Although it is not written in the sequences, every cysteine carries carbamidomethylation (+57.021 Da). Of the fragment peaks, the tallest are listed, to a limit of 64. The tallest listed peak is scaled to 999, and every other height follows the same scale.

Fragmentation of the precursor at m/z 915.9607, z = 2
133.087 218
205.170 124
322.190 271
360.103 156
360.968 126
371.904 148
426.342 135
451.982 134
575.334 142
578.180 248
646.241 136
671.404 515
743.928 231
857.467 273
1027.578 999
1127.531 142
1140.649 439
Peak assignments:
322.19: y2 +FR
671.40: y5 +HLV
857.47: y7 +AD
1027.58: y9 +GI
1140.65: y10 +L
578.18: b5
Top candidate: MSDEDLLGIADHLVFR - 0.90
Modifications: none
Formula: C80H127N21O26S
Mass error: +4.7 ppm
Share of listed intensity explained: 62%
Bonds covered: 6 of 15
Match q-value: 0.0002
Order not fixed by the main ion series: M1-D5, G8-I9, A10-D11, H12-V14, F15-R16

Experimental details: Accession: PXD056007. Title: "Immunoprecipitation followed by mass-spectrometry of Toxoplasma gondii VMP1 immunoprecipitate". Organism(s): Toxoplasma gondii RH. Sample conditions: strain: RH TIR1; material: tachyzoites grown in human foreskin fibroblasts; genotype: VMP1 auxin-inducible degron, HA-tagged; treatment: no auxin (IAA); time: 48 h post-infection; extract: anti-HA immunoprecipitate. Digest: trypsin. The measurements used Q Exactive HF as the mass spectrometer and HCD for fragmentation.